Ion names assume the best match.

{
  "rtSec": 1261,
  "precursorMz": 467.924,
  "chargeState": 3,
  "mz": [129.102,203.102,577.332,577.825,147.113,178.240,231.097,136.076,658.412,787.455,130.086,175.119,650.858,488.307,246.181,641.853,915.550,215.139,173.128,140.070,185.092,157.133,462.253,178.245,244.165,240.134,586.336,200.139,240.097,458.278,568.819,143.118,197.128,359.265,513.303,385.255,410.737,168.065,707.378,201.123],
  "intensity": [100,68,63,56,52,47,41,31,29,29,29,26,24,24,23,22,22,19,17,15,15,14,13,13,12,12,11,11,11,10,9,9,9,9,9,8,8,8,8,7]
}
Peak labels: y1 = 147.113, y2 = 246.181, y3 = 359.265, y4 = 488.307, y6 = 658.412, y7 = 787.455, y8 = 915.550, y8^2 = 458.278, y10^2 = 586.336, y11^2 = 650.858, b2 = 231.097, y1-18 = 129.102, y1-17 = 130.086, y9-18^2 = 513.303, y10-18^2 = 577.332, y10-17^2 = 577.825, y11-18^2 = 641.853, a2 = 203.102, precursor-17^3 = 462.253
Ranking:
* TEQQKEGLEIVK	confident, 99%
Chemical formula: C60H104N16O22
Calculated monoisotopic mass: 1400.7511 Da
Bond coverage: 9 of 11
Protein: X-ray repair cross-complementing protein 5 (XRCC5, P13010)
Organism: Homo sapiens

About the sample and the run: The sample is from Homo sapiens. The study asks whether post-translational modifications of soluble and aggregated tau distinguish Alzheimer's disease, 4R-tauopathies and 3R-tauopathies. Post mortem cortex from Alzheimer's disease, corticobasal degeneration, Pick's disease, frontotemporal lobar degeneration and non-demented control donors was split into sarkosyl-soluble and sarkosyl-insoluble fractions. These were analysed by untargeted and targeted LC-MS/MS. Recorded for this sample: material: post mortem brain cortex. Protein cleavage by trypsin. Spectra from Orbitrap Fusion Lumos, fragmentation method HCD.